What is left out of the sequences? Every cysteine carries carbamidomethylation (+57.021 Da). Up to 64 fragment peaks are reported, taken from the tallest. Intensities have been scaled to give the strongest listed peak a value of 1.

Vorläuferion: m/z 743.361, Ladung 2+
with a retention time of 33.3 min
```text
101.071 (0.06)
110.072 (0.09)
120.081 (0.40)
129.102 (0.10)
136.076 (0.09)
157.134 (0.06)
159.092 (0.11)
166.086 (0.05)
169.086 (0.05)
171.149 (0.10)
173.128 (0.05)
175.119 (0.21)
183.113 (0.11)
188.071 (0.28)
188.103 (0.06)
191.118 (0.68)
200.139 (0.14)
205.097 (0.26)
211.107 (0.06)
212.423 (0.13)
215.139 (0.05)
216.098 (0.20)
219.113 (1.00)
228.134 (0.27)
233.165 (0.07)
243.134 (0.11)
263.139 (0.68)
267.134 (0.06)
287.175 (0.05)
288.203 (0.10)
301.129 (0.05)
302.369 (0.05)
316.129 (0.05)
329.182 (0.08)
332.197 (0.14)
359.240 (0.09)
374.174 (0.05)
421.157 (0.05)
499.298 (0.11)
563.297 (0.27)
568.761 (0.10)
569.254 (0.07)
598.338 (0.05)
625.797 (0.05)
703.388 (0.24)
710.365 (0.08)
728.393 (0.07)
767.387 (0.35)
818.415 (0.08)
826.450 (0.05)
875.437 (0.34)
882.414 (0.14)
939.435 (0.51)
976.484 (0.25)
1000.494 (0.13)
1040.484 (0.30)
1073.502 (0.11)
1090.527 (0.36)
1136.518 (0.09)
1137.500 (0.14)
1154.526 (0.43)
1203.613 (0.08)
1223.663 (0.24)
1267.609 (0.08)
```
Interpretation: AFINTGDGFGM[+15.9949]ALR - near certain
Modifications: oxidation on M11
Molecular formula: C65H100N18O20S
Calculated mass: 1484.7082 Da
Matched intensity: 70%
Backbone bonds with an ion: 11 of 13
Species: Legionella pneumophila
Neutral mass: 1484.707 Da
Assignments:
y1 175.119
y2 288.203
y3 359.240
y5 563.297
y6 710.365
y7 767.387
y8 882.414
y9 939.435
y10 1040.484
y11 1154.526
y12 1267.609
b2 219.113
b3 332.197
y5-CH4SO 499.298
y7-CH4SO 703.388
y8-CH4SO 818.415
y9-CH4SO 875.437
y10-CH4SO 976.484
y11-CH4SO 1090.527
y11-H2O 1136.518
y11-NH3 1137.500
y11-H2O^2 568.761
y11-NH3^2 569.254
y12-CH4SO 1203.613
y12-NH3^2 625.797
a2 191.118
int NT-CO 188.103
int IN-CO 200.139
int GF 205.097
int NT 216.098
int IN 228.134
int INT 329.182
immonium F 120.081

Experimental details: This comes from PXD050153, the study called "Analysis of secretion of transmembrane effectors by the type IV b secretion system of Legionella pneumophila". The sample was prepared from Legionella pneumophila. Proteolytic enzyme: trypsin. The spectra come from Q Exactive, and fragmentation was by HCD.